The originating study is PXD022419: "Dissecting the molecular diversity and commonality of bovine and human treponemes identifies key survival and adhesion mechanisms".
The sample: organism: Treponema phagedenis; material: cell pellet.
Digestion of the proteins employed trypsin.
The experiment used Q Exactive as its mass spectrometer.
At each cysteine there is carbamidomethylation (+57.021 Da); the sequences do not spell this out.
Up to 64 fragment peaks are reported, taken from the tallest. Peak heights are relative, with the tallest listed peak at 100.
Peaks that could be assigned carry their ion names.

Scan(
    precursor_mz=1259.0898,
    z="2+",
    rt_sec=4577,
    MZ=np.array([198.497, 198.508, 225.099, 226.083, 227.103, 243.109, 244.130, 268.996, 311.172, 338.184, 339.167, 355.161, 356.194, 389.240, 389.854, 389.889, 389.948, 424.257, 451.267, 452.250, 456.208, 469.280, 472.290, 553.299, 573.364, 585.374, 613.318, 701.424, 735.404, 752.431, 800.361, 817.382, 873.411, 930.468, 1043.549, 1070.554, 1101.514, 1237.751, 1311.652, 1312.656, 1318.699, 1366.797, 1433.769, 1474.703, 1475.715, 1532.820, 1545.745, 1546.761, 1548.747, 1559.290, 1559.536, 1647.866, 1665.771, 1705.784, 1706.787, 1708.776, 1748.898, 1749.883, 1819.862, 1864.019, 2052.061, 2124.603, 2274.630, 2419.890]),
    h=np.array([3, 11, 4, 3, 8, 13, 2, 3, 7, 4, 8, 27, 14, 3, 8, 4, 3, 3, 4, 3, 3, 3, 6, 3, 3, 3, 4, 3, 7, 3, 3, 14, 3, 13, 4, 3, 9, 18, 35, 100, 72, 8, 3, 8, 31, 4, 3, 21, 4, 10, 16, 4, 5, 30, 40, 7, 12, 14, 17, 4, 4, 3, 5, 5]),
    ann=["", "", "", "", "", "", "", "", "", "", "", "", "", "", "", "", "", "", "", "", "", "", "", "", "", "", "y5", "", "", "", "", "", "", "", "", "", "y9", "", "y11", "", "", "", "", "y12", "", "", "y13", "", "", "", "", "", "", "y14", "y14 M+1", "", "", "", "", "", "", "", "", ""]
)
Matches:
1. GWTPEQICAYPITNLCYAFGR (0.90)
PTMs: only the fixed ones; Molecular formula: C114H165N29O32S2; Monoisotopic mass: 2516.1617 Da; Precursor mass error: +1.3 ppm; Backbone bonds with an ion: 6 of 20; Measured neutral mass: 2516.165 Da; Residues the ladder does not order: G1-I7, P11-I12, T13-C16, Y17-R21
Probable co-eluting peptide: QNILTTVTDTLPSAAQYQAILEK/2 at m/z 1259.67, with 243.109 is b2; 356.194 is b3; 389.240 is y3; 469.280 is b4; 573.364 is y5; 701.424 is y6; 1318.699 is y12; 1647.866 is y15; 1748.898 is y16